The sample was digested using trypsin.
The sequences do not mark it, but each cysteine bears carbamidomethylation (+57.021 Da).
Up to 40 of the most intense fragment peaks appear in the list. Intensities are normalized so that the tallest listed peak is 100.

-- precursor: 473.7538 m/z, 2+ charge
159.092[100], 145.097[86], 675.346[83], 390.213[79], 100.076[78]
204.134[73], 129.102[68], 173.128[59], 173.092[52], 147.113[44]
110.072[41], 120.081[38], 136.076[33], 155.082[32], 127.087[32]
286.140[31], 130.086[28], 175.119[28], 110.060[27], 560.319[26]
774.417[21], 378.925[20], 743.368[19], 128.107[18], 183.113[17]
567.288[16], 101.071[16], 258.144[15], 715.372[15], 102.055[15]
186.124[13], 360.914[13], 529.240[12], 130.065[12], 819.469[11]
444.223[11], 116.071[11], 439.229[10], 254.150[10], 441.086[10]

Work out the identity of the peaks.
y1-H2O: 129.102
y1-NH3: 130.086
a2: 145.097
y1: 147.113
b2-H2O: 155.082
Imm-W: 159.092
b2: 173.092
y2-H2O: 186.124
y2: 204.134
b3-H2O: 254.150
internal N(deam)GL: 286.140
y3: 390.213
y5: 560.319
y6: 675.346
b7: 743.368
y7: 774.417

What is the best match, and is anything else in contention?
  ATVN(deam)GLWGK: secure, 99%

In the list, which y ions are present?
y1, y2, y3, y5, y6 and y7.

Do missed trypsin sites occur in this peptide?
Count: 0.